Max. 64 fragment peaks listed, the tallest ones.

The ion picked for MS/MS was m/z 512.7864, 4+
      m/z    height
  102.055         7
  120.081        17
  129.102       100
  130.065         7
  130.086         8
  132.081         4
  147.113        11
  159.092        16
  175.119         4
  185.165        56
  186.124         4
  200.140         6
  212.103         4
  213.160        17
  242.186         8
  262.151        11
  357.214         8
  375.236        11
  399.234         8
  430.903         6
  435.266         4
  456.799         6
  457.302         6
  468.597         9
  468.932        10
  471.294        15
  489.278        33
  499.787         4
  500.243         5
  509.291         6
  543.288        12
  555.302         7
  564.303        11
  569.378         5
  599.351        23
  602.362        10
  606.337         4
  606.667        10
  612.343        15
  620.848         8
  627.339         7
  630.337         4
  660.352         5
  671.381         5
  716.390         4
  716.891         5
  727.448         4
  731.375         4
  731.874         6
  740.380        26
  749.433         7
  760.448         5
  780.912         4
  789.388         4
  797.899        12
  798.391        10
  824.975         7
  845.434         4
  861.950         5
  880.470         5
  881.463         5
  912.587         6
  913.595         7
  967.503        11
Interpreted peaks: y1 +R = 175.119; y2 +S = 262.151; y3 +L = 375.236; y4 +N = 489.278; y5 +L = 602.362; y6 +F = 749.433; y7 +M = 880.470; y8 +S = 967.503; y11²⁺ +TGK = 627.339; y13²⁺ +PE = 740.380; y14²⁺ +D = 797.899; y15²⁺ +K = 861.950; b2 +VI = 213.160; y13-H2O²⁺ = 731.375; y13-NH3²⁺ = 731.874; y14-NH3²⁺ = 789.388; a2 = 185.165; int. LKD = 357.214; Imm-E = 102.055; Imm-F = 120.081
What it could be:
- VILKDPETGKSMFLNLSR (0.99)
PTMs: none
Formula: C91H154N24O27S
Calculated mass: 2047.1136 Da
Bonds covered: 13 of 17
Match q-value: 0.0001
Protein's organism: Akkermansia muciniphila
Observed mass: 2047.116 Da
Order not shown by the fragments: V1-I2, P6-E7, T8-K10

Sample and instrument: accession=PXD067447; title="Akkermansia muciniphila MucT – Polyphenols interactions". Sample origin: Akkermansia muciniphila ATCC BAA-835. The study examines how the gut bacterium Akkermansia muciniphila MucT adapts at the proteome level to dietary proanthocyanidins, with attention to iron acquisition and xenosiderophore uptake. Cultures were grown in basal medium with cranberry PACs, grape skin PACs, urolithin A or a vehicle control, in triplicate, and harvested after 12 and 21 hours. Recorded for this sample: strain: MucT (ATCC BAA-835); material: cells; medium: basal medium; treatment: vehicle control; time: 21 h. Digestion: trypsin. Peptides were fragmented with HCD and the spectra were recorded on Orbitrap Exploris 480.